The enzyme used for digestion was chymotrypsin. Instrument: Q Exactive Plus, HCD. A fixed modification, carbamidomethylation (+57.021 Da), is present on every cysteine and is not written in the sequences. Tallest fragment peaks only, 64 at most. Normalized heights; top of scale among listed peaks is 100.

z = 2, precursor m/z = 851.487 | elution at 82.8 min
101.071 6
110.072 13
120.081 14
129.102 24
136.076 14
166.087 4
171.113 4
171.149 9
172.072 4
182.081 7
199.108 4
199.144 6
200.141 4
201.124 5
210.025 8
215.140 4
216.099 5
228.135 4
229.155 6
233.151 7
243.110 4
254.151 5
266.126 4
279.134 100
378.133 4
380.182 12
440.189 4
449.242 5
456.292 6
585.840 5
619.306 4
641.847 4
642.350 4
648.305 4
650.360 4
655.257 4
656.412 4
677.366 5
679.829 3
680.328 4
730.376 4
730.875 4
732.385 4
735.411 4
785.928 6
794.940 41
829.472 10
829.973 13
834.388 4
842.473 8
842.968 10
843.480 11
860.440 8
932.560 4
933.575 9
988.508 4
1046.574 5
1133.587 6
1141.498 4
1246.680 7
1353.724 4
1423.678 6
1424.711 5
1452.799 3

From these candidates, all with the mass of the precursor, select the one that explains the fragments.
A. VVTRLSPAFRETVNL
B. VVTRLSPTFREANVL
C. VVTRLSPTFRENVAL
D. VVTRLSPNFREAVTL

D, i.e. VVTRLSPNFREAVTL. b and y ions matched to peaks: 7 for A, 7 for B, 7 for C and 11 for D.

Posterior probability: 0.99
Peak labels: 120.081 Imm-F | 842.968 prec-17^2 | 171.149 a2 | 842.473 prec-18^2 | 233.151 y2 | 1246.680 y11 | 1133.587 y10 | 456.292 b4 | 785.928 b14^2 | 199.144 b2 | 1046.574 y9 | 585.840 b10^2 | 677.366 b12-17^2 | 642.350 b11-17^2+i | 1353.724 b12-17 | 641.847 b11-17^2 | 656.412 b6 | 650.360 b11^2 | 735.411 b13^2 | 215.140 y2-18 | 1452.799 b13-17